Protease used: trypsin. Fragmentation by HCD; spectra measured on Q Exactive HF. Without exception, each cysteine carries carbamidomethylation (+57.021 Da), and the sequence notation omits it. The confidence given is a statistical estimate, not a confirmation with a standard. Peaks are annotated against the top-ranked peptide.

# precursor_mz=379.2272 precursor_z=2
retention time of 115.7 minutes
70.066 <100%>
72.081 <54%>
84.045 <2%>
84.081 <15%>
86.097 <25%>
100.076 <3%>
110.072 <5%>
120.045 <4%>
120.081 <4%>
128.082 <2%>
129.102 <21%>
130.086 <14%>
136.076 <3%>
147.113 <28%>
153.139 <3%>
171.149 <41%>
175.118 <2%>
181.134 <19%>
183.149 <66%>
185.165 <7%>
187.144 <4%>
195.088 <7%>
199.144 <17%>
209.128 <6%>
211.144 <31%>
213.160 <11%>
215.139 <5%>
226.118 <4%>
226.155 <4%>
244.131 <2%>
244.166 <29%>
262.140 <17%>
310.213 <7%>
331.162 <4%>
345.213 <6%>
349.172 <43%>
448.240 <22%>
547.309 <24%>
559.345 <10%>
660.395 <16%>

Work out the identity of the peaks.
147.113,y1
262.140,y2
349.172,y3
448.240,y4
547.309,y5
660.395,y6
211.144,b2
310.213,b3
129.102,y1-H2O
130.086,y1-NH3
244.131,y2-H2O
331.162,y3-H2O
183.149,a2
171.149,internal-VV-CO
185.165,internal-LV-CO
199.144,internal-VV
213.160,internal-LV
70.066,immonium P
72.081,immonium V
84.081,immonium K-NH3
86.097,immonium L/I

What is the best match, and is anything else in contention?
1. PLVVSDK, high

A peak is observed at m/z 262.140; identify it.
m/z 262.140 corresponds to y2, i.e. the last 2 residues (DK), charge 1+.

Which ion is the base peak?
m/z 70.066 represents immonium P, namely the immonium ion of proline.